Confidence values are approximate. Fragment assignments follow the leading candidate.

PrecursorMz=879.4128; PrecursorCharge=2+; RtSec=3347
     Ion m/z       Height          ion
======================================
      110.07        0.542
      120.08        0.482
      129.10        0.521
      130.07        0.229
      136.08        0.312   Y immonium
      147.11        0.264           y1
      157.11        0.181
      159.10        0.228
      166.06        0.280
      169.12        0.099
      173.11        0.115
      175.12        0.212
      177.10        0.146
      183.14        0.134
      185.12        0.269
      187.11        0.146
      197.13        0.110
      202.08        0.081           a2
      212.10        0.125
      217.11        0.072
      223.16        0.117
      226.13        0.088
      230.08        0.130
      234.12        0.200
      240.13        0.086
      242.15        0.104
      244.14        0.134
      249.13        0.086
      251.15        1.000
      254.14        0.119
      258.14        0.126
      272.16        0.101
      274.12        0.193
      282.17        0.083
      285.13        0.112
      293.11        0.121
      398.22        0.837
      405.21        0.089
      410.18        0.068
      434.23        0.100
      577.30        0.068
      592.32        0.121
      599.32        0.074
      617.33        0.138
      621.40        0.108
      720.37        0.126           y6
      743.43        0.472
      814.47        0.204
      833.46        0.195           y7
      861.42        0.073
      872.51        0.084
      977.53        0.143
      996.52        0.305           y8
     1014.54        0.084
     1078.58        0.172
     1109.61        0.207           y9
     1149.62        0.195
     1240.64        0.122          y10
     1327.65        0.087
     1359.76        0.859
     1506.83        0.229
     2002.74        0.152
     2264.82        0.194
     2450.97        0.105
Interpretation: DNSNSMLYLQMNSLK, 90%
Mods: none
Elemental formula: C73H120N20O26S2
Calculated monoisotopic mass: 1756.8124 Da
Precursor mass error: -0.8 ppm
Intensity explained: 12%
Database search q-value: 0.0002
Protein match: Ig heavy chain V region G4 (EOD39_17370, A0A444V3J6)
Probably co-isolated: IHFPLATYAPVISAEK (2+), giving b2 251.15, b3 398.22, y4 434.23, y7 743.43, y8 814.47, y9 977.53, y10 1078.58, y11 1149.62, y13 1359.76, y14 1506.83

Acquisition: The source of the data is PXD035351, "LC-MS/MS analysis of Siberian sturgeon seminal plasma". Sample: Acipenser baerii. Experimental condition: material: seminal plasma; treatment: LH-RH injection. Protein cleavage by trypsin. The experiment used Orbitrap Exploris 480 as its mass spectrometer.